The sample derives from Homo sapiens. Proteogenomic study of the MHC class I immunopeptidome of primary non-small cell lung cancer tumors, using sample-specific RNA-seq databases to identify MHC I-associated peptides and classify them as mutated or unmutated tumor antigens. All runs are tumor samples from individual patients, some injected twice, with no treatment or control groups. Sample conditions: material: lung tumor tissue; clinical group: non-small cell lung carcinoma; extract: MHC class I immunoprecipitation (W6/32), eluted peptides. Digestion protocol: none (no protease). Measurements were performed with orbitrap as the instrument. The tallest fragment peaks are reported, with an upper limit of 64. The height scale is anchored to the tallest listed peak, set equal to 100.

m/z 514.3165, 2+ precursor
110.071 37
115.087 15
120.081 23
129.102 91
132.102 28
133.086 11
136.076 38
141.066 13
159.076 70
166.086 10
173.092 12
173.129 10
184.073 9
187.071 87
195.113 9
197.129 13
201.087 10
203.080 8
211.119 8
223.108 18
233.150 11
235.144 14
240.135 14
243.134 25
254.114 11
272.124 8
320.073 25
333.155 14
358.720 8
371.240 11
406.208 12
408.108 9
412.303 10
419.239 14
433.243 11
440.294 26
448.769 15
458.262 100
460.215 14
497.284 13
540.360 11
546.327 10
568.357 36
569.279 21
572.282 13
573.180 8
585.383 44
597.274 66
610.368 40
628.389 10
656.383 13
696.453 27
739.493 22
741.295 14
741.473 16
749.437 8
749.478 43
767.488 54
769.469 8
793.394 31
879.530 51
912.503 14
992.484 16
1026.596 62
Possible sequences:
  ARLVQKAEL, firm, 99%
Modified residues: none | Monoisotopic mass: 1026.6186 Da | Error: -0.1 ppm | Explained intensity: 20% | Bonds covered: 5 of 8 | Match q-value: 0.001 | Residues the ladder does not order: A1-V4
Fragment annotation: {"132.102": "y1", "211.119": "b2-17", "243.134": "y2-18", "412.303": "a4", "440.294": "b4", "448.769": "b8^2", "540.360": "a5", "568.357": "b5", "696.453": "b6", "739.493": "a7", "749.478": "b7-18", "767.488": "b7"}